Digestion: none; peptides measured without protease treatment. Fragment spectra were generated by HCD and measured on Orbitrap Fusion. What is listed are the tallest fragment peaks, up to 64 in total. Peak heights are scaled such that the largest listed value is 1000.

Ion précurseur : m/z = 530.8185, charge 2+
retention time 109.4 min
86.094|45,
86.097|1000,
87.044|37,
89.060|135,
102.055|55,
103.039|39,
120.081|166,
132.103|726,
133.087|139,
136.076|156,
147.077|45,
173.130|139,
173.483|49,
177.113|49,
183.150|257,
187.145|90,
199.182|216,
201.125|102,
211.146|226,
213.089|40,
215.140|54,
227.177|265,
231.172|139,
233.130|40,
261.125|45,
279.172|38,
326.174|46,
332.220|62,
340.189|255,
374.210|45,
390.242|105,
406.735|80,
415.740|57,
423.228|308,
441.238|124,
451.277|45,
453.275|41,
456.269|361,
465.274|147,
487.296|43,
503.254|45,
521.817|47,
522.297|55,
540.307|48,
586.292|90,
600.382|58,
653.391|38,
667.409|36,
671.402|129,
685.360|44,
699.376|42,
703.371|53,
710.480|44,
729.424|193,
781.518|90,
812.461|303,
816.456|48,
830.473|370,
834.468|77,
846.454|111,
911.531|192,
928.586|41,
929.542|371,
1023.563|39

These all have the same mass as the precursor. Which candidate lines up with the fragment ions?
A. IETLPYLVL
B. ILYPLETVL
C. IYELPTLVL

B
Counting the matched b and y ions gives 4 for A, 12 for B and 4 for C.

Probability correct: 99%
Explained peaks: 86.097 (imm. L/I) | 102.055 (imm. E) | 132.103 (y1) | 136.076 (imm. Y) | 173.130 (internal TV-CO) | 183.150 (internal PL-CO) | 199.182 (a2) | 201.125 (internal TV) | 211.146 (internal PL) | 227.177 (b2) | 231.172 (y2) | 233.130 (internal YP-CO) | 261.125 (internal YP) | 332.220 (y3) | 340.189 (internal PLE) | 374.210 (internal LYP) | 390.242 (b3) | 441.238 (internal PLET) | 487.296 (b4) | 503.254 (internal YPLE) | 521.817 (p-H2O²⁺) | 540.307 (internal PLETV) | 600.382 (b5) | 653.391 (y6-H2O) | 671.402 (y6) | 729.424 (b6) | 812.461 (b7-H2O) | 816.456 (y7-H2O) | 830.473 (b7) | 834.468 (y7) | 911.531 (b8-H2O) | 929.542 (b8)